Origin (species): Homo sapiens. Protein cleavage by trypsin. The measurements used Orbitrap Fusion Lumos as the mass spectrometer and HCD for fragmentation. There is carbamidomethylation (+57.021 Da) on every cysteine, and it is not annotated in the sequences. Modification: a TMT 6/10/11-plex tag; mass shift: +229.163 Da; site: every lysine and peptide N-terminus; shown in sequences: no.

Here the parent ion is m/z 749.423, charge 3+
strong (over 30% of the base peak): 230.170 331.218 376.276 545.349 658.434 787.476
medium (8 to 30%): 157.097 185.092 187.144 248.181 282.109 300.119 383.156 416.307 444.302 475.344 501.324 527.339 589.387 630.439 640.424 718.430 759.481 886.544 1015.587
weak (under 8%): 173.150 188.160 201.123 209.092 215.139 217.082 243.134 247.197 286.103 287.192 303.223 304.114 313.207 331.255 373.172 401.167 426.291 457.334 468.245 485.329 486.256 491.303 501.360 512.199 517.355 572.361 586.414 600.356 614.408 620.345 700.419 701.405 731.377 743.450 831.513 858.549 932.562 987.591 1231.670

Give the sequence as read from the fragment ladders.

For precursor m/z 749.423 and charge 3+: neutral mass 2245.247 Da.

Reading from the C-terminal end, the y series starts at water plus a proton (19.018):
y1 376.276: +357.258 = K(+229.16)
y2 475.344: +99.068 = V
y3 589.387: +114.043 = N
y4 718.430: +129.043 = E
y5 831.513: +113.083 = L/I
y6 932.562: +101.049 = T
y ion 1231.670: +299.108 = a gap, left open
Delta (MH+ - last y): 1014.58 = a gap, left open

b series, N-terminal residue first, counted from a proton (1.007):
b1 331.218: +330.211 = T with the terminal +229.16
b2 444.302: +113.084 = L/I
b3 545.349: +101.047 = T
b4 658.434: +113.085 = L/I
b5 787.476: +129.042 = E
b6 886.544: +99.068 = V
b7 1015.587: +129.043 = E

Putting the steps together: TLTLEVE{299.108}TLENVK. This is not a full sequence. I and L are not distinguished.

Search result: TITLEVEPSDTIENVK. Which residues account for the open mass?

PSD accounts for the 299.108 gap (calc. 299.112).
The peptide's calculated mass is 2245.246 Da.

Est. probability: 99%
Assigned peaks:
| m/z | ion |
|---|---|
| 157.097 | PS-CO internal |
| 185.092 | PS internal |
| 187.144 | IT-CO internal |
| 215.139 | IT internal |
| 217.082 | DT internal |
| 230.170 | cleaved tag |
| 243.134 | LE internal |
| 282.109 | PSD-H2O internal |
| 286.103 | SDT-H2O internal |
| 300.119 | PSD internal |
| 303.223 | a1 |
| 304.114 | SDT internal |
| 331.218 | b1 |
| 376.276 | y1 |
| 401.167 | PSDT internal |
| 416.307 | a2 |
| 426.291 | b2-H2O |
| 444.302 | b2 |
| 457.334 | y2-H2O |
| 475.344 | y2 |
| 517.355 | a3 |
| 527.339 | b3-H2O |
| 545.349 | b3 |
| 572.361 | y3-NH3 |
| 589.387 | y3 |
| 630.439 | a4 |
| 640.424 | b4-H2O |
| 658.434 | b4 |
| 700.419 | y4-H2O |
| 701.405 | y4-NH3 |
| 718.430 | y4 |
| 759.481 | a5 |
| 787.476 | b5 |
| 831.513 | y5 |
| 858.549 | a6 |
| 886.544 | b6 |
| 932.562 | y6 |
| 987.591 | a7 |
| 1015.587 | b7 |
| 1231.670 | y9 |